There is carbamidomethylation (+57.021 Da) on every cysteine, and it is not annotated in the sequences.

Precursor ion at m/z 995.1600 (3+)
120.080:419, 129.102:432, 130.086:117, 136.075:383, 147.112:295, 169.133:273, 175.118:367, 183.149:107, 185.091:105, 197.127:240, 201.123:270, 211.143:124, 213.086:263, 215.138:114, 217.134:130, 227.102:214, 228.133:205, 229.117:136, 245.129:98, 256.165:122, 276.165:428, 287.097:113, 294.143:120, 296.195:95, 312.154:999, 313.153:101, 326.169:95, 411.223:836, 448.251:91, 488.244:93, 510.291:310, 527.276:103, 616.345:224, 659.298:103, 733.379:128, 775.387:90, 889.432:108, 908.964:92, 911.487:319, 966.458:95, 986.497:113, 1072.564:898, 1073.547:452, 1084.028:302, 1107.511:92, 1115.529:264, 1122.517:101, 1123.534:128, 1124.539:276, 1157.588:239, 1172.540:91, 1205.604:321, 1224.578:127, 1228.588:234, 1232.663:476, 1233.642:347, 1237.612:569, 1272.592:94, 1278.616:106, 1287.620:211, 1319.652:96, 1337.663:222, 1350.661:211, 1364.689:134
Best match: DPVVVPFPTM[Oxidation]TFAEVLATYGTDKPDTR
Certainty: 0.90
Other contenders: nothing close
Modifications: oxidation on M10
Monoisotopic mass: 2982.4685 Da
Backbone bonds with an ion: 12 of 26
Protein: Aspartate--tRNA ligase, mitochondrial (DARS2, Q6PI48)
Observed mass: 2982.458 Da
Residues whose order the peaks leave open: D1-P2, P6-F7, P8-V15, A17-Y19, G20-D22, P24-D25
Peak labels: Imm-F 120.080 | Imm-Y 136.075 | internal PV-28 169.133 | y1 175.118 | a2 185.091 | internal PV 197.127 | internal EV-28 201.123 | b2 213.086 | internal PF-28 217.134 | internal EV 229.117 | internal PF 245.129 | y2 276.165 | b3-18 294.143 | internal PVV 296.195 | b3 312.154 | b4 411.223 | y4 488.244 | b5 510.291 | y5 616.345 | y8 889.432 | y20^2 1115.529 | y11 1224.578 | y22-18^2 1228.588 | y23-17^2 1278.616 | y12-18 1319.652 | y12 1337.663

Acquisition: This sample is of Homo sapiens origin. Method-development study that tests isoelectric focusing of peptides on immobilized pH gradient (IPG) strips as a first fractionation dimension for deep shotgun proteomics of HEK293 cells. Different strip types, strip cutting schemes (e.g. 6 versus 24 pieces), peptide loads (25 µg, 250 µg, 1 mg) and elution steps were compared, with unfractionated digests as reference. Conditions of this sample: run type: fraction series; strain: HEK293; material: cells; dose: 1 mg peptide; fraction: 01. Proteins were subjected to digestion with trypsin. The peptide ions were fragmented by HCD.